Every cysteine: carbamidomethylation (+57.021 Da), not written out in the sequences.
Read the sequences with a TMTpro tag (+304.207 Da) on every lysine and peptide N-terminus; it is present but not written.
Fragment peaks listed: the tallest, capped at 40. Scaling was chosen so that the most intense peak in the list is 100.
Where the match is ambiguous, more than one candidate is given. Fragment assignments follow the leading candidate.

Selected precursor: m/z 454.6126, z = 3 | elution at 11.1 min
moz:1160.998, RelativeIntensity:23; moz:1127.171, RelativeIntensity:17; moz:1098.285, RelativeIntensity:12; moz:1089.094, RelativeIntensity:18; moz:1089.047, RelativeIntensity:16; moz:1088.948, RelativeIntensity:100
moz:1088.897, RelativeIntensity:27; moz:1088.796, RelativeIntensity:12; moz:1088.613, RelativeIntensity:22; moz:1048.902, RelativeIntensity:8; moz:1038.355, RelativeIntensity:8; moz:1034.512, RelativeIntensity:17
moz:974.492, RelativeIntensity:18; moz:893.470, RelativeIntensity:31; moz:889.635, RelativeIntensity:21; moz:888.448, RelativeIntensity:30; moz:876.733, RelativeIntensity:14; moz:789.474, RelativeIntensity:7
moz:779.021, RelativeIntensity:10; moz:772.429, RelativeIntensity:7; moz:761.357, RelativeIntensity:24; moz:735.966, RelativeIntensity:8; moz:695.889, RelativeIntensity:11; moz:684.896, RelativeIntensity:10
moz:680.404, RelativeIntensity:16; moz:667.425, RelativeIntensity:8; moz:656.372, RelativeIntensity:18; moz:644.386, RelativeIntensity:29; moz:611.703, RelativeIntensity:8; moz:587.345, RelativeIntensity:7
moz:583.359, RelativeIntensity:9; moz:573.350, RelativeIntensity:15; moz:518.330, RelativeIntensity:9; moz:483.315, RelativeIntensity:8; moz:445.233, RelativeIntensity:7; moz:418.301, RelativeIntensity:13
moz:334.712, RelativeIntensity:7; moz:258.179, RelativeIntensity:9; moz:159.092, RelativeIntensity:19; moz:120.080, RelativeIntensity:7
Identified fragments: y4 573.35, y5 644.39, b3 518.33, b6 789.47, b4-H2O 587.35, imm(W) 159.09
Putative IDs:
1. AAASLAWVLR (90%)
Theoretical neutral mass: 1360.8152 Da | Error: +0.6 ppm | Share of listed intensity explained: 13% | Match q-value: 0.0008 | From protein: Calmodulin-regulated spectrin-associated protein 3 (CAMSAP3, Q9P1Y5) | Location: 34-43 | Precursor neutral mass: 1360.816 Da | Order not shown by the fragments: A1-A3, S4-L5, W7-R10

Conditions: The origin of the sample is Homo sapiens. Recorded for this sample: run type: fraction series; material: spinal cord tissue; extract: high-pH reversed-phase peptide fraction; fraction: 28. Proteins were digested with trypsin. Instrument and fragmentation method: Orbitrap Astral, HCD.